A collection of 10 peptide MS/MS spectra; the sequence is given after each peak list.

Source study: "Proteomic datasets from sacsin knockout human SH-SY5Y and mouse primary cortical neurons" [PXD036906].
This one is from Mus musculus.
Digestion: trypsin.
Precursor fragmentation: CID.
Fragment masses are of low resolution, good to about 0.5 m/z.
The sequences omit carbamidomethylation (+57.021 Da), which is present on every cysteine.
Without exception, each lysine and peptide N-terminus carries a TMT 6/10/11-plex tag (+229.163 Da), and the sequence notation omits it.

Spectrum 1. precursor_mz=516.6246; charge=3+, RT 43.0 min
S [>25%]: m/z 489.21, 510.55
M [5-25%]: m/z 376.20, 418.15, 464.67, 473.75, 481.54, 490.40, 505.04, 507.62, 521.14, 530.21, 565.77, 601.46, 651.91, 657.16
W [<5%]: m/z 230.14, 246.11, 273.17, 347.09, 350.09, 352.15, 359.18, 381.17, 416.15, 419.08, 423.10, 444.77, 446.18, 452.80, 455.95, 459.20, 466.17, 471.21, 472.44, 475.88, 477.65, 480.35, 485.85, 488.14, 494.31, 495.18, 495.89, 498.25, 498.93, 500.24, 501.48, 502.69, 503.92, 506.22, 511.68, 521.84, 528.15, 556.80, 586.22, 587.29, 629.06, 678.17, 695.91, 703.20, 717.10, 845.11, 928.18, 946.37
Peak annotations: 246.11 is y2, 347.09 is y3, 418.15 is y4, 489.21 is y5, 703.20 is y7, 416.15 is y8(2+), 359.18 is b1, 423.10 is b6(2+), 473.75 is b7(2+), 530.21 is b8(2+), 565.77 is b9(2+), 601.46 is b10(2+), 651.91 is b11(2+), 464.67 is b7-H2O(2+), 521.14 is b8-H2O(2+), 510.55 is prec-H2O(3+), 419.08 is y4+i, 490.40 is y5+i
Best match: ETGSIQTIAATAR
P(correct): 99%
Close rivals: none
Modifications: only the fixed ones; Molecular formula: C62[13C]4H115N18[15N]O23; Bond coverage: 8 of 12

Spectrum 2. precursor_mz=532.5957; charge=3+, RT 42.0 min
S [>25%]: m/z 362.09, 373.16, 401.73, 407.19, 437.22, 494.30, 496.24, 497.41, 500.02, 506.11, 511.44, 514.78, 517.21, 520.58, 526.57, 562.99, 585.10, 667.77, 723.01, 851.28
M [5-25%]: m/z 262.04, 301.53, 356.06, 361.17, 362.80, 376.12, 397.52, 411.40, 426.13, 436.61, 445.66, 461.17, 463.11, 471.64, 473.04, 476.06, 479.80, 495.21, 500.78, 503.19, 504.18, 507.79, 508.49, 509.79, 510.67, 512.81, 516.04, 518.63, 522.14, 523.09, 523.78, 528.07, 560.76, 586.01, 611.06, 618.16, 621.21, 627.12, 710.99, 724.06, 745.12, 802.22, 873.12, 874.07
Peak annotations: 262.04 is y2, 361.17 is y3, 476.06 is y4, 562.99 is y5, 723.01 is y6, 362.09 is y6(2+), 397.52 is y7(2+), 851.28 is y8, 426.13 is y8(2+), 506.11 is y9(2+), 585.10 is b3, 745.12 is b4, 802.22 is b5, 873.12 is b6, 437.22 is b6(2+), 517.21 is b7(2+), 560.76 is b8(2+), 618.16 is b9(2+), 667.77 is b10(2+), 526.57 is prec-H2O(3+), 586.01 is b3+i, 724.06 is y6+i, 874.07 is b6+i
Best match: ELICGACSDVSR
P(correct): 99%
Close rivals: none
Modifications: only the fixed ones; Molecular formula: C61[13C]4H111N18[15N]O23S2; Bond coverage: 8 of 11

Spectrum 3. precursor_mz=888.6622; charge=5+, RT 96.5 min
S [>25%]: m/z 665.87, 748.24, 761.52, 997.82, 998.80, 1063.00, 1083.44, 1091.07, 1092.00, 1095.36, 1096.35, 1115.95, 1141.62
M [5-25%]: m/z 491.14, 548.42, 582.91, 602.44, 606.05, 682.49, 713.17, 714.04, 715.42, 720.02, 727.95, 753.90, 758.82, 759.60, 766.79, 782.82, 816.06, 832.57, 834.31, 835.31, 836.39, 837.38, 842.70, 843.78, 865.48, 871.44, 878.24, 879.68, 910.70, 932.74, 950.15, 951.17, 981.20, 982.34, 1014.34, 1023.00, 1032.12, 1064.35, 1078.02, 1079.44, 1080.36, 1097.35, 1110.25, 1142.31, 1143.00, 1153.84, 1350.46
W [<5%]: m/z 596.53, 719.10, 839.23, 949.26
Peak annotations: 713.17 is y7, 715.42 is y11(2+), 997.82 is y16(2+), 1091.07 is y18(2+), 1141.62 is y19(2+), 761.52 is y19(3+), 837.38 is y21(3+), 1083.44 is y28(3+), 1115.95 is y29(3+), 606.05 is b3, 719.10 is b4, 834.31 is b5, 981.20 is b6, 1095.36 is b7, 758.82 is b11(2+), 714.04 is y7+i, 835.31 is b5+i, 1096.35 is b7+i
Best match: VYNLDFNPPQVQGIDDITGEPLVQQEDDKPEAVAAR
P(correct): 90%
Close rivals: none
Modifications: only the fixed ones; Molecular formula: C190[13C]8H310N48[15N]2O65; Bond coverage: 13 of 35

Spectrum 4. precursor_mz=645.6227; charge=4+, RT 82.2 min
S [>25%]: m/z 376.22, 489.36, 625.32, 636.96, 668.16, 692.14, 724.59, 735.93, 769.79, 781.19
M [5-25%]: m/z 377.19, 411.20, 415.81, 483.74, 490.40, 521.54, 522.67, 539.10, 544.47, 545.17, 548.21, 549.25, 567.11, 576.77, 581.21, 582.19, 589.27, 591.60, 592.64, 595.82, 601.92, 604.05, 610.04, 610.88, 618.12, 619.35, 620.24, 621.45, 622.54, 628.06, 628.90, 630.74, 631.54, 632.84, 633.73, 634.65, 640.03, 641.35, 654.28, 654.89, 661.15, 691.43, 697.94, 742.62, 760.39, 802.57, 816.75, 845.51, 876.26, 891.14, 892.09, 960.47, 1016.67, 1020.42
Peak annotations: 411.20 is y3, 548.21 is y4, 567.11 is y9(2+), 622.54 is y15(3+), 668.16 is b7(2+), 724.59 is b8(2+), 781.19 is b9(2+), 960.47 is b12(2+), 1016.67 is b13(2+), 769.79 is y12(2+) or b15(3+), 641.35 is prec-H2O(4+)
Best match: KQDVIYELIQTELHHVR
P(correct): 99%
Close rivals: none
Modifications: only the fixed ones; Molecular formula: C111[13C]8H193N29[15N]2O32; Bond coverage: 7 of 16

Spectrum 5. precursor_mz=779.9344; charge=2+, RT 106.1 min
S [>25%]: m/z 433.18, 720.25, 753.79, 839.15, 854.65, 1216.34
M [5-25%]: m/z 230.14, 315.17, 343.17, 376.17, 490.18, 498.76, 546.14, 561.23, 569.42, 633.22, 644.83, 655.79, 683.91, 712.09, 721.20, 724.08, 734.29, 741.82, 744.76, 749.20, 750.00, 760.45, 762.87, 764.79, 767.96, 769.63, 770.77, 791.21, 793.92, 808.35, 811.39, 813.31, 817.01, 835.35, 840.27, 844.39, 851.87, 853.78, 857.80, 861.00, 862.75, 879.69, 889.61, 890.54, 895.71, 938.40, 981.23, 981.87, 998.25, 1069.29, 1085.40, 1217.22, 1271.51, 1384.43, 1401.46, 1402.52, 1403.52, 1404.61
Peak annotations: 720.25 is y5, 835.35 is y6, 998.25 is y7, 1069.29 is y8, 1216.34 is y9, 343.17 is b1, 490.18 is b2, 561.23 is b3, 724.08 is b4, 839.15 is b5, 938.40 is b6, 1085.40 is b7, 1271.51 is b8, 1384.43 is b9, 981.23 is y7-NH3, 315.17 is a1, 811.39 is a5, 770.77 is prec-H2O(2+), 721.20 is y5+i, 840.27 is b5+i, 1217.22 is y9+i
Best match: LFAYDVFWLR
P(correct): 99%
Close rivals: none
Modifications: only the fixed ones; Molecular formula: C76[13C]4H112N15[15N]O16; Bond coverage: 9 of 9

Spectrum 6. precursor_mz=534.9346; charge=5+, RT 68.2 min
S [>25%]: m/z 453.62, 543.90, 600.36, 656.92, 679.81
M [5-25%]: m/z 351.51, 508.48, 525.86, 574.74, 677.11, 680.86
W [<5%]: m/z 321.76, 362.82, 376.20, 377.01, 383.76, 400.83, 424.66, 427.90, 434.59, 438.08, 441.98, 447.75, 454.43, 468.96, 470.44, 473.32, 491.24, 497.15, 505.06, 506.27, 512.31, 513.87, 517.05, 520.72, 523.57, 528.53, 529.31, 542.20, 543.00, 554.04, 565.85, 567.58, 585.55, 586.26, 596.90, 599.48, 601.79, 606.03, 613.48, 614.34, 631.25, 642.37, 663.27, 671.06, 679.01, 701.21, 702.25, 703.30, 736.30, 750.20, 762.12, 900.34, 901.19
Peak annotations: 376.20 is y1, 574.74 is y7(2+), 679.81 is y9(2+), 453.62 is y9(3+), 508.48 is b5(2+), 543.90 is b6(2+), 600.36 is b7(2+), 656.92 is b8(2+), 762.12 is b10(2+), 377.01 is y1+i
Best match: KLPAFALIPIHQLQHEK
P(correct): 99%
Close rivals: none
Modifications: only the fixed ones; Molecular formula: C118[13C]12H211N28[15N]3O28; Bond coverage: 6 of 16

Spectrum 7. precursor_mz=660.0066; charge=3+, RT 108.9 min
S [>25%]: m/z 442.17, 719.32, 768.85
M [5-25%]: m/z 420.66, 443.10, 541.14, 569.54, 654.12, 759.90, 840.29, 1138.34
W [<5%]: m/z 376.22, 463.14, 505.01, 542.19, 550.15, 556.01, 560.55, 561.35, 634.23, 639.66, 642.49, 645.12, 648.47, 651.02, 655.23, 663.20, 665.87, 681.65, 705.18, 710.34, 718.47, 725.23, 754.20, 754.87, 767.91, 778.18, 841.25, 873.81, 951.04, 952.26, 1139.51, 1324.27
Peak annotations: 442.17 is y4, 541.14 is y5, 840.29 is y7, 420.66 is y7(2+), 952.26 is b6, 1138.34 is b8, 569.54 is b8(2+), 719.32 is b10(2+), 768.85 is b11(2+), 560.55 is b8-H2O(2+), 710.34 is b10-H2O(2+), 759.90 is b11-H2O(2+), 443.10 is y4+i, 542.19 is y5+i, 841.25 is y7+i, 1139.51 is b8+i
Best match: LYCNGDGEWLVPIGR
P(correct): 90%
Close rivals: none
Modifications: only the fixed ones; Molecular formula: C86[13C]4H137N22[15N]O25S; Bond coverage: 4 of 14

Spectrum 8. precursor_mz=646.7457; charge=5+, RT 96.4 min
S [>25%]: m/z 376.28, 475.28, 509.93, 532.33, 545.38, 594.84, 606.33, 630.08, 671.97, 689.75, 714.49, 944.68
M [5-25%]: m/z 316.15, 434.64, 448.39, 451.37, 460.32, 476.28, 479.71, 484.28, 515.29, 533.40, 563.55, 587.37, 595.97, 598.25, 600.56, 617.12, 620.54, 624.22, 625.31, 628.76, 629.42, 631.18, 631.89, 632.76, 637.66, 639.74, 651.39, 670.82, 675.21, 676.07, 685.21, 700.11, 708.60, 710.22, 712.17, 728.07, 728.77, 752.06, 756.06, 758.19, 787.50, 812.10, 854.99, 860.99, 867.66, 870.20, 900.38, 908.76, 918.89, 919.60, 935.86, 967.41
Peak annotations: 376.28 is y1, 475.28 is y2, 532.33 is y3, 316.15 is y4(2+), 671.97 is y11(2+), 509.93 is b8(2+), 545.38 is b9(2+), 594.84 is b10(2+), 787.50 is b14(2+), 944.68 is b17(2+), 476.28 is y2+i, 533.40 is y3+i
Best match: GDGPYSLVAVINSAQDAPSEAPTEVGVK
P(correct): 90%
Close rivals: none
Modifications: only the fixed ones; Molecular formula: C136[13C]8H231N33[15N]2O48; Bond coverage: 9 of 27

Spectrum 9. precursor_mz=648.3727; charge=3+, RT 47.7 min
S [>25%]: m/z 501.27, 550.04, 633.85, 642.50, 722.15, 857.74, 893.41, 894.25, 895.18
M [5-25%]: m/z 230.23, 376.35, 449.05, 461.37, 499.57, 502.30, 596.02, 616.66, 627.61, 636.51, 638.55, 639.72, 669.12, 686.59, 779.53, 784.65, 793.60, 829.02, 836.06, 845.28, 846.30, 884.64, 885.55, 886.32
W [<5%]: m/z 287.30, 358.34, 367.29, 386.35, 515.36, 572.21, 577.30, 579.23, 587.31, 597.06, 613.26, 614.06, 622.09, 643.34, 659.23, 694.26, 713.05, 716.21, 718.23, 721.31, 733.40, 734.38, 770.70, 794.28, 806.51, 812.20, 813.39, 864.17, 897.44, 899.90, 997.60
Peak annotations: 376.35 is y1, 733.40 is y2, 997.60 is y4, 499.57 is y4(2+), 550.04 is y5(2+), 686.59 is y8(2+), 722.15 is y9(2+), 779.53 is y10(2+), 829.02 is y11(2+), 287.30 is b1, 386.35 is b2, 501.27 is b3, 572.21 is b4, 659.23 is b5, 845.28 is b7, 784.65 is b11(2+), 633.85 is y7-H2O(2+), 642.50 is prec-H2O(3+), 502.30 is b3+i, 846.30 is b7+i
Best match: GVDASGETTYKK
P(correct): 99%
Close rivals: none
Modifications: only the fixed ones; Molecular formula: C77[13C]12H146N17[15N]3O27; Bond coverage: 9 of 11

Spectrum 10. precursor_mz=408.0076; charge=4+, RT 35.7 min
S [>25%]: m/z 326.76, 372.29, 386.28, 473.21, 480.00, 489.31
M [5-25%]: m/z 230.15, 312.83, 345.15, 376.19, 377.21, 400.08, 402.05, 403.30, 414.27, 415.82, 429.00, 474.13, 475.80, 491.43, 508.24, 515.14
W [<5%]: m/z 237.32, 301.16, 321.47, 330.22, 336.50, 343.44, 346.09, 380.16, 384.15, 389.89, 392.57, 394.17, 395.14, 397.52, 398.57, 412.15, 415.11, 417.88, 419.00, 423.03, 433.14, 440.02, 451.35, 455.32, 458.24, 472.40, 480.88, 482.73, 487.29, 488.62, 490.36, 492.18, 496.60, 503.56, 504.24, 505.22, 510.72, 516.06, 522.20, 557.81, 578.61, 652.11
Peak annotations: 376.19 is y1, 473.21 is y2, 415.82 is y3(2+), 489.31 is y4(2+), 557.81 is y5(2+), 372.29 is y5(3+), 429.00 is y7(3+), 345.15 is b1, 402.05 is b2, 515.14 is b3, 400.08 is b5(2+), 386.28 is b6(3+), 384.15 is b2-H2O, 326.76 is b4(2+) or y4(3+), 474.13 is y2+i, 516.06 is b3+i
Best match: DGIHFKPK
P(correct): 99%
Close rivals: none
Modifications: only the fixed ones; Molecular formula: C68[13C]12H128N15[15N]3O17; Bond coverage: 7 of 7